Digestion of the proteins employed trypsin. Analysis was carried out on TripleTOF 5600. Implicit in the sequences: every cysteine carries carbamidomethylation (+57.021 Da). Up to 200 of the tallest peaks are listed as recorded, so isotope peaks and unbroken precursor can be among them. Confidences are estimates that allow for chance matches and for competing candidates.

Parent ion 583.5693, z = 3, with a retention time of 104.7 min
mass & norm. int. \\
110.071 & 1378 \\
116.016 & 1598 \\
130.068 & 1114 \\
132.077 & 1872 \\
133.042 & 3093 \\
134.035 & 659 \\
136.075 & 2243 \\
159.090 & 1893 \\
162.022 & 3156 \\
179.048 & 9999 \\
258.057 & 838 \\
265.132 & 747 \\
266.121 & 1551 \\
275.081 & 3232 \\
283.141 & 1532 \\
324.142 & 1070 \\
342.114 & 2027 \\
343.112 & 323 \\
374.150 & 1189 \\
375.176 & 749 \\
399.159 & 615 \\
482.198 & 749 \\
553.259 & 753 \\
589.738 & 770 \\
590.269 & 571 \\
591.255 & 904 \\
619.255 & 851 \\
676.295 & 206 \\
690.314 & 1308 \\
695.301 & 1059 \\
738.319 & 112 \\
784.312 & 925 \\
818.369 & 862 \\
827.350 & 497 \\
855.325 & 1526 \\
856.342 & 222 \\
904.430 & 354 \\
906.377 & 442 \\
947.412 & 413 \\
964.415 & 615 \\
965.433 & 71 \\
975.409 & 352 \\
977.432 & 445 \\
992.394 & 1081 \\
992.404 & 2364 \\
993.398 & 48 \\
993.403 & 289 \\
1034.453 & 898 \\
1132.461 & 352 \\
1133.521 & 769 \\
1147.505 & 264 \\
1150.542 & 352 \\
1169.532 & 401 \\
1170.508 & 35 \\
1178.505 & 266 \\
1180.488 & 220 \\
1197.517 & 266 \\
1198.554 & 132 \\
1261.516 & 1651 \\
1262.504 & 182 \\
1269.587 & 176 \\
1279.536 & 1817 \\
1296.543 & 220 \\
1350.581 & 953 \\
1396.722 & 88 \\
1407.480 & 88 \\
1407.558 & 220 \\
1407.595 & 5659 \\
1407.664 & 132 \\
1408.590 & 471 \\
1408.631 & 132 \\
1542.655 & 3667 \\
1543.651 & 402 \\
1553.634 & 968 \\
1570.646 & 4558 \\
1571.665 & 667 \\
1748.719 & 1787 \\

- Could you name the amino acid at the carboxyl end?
  Cysteine (C)

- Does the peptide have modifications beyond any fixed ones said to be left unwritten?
  Modifications to report: none.

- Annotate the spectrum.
  179.048 y1; 342.114 y2; 275.081 b2; 374.150 b3; 784.312 b7; 855.325 b8; 992.404 b9; 1178.505 b10; 589.738 b10++; 1279.536 b11; 1350.581 b12; 1407.595 b13; 1570.646 b14; 258.057 b2-NH3; 1261.516 b11-H2O; 1262.504 b11-NH3; 695.301 b13-H2O++; 1553.634 b14-NH3; 827.350 a8; 1542.655 a14; 110.071 H immonium; 133.042 C(cam) immonium; 136.075 Y immonium; 159.090 W immonium; 993.398 b9 M+1; 993.403 b9 M+1; 1408.590 b13 M+1; 1543.651 a14 M+1

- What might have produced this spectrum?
  NCVSEHGAHWTAGYC [almost certain, 99%]

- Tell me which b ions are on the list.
  b2, b3, b7, b8, b9, b10, b11, b12, b13 and b14.

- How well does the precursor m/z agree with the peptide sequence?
  m/z calculated: 583.5683. Resulting error: +1.7 ppm.

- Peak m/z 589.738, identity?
  The identity of the m/z 589.738 peak is b10++: the first 10 residues (NCVSEHGAHW), charge 2+.

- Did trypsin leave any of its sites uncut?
  There are none.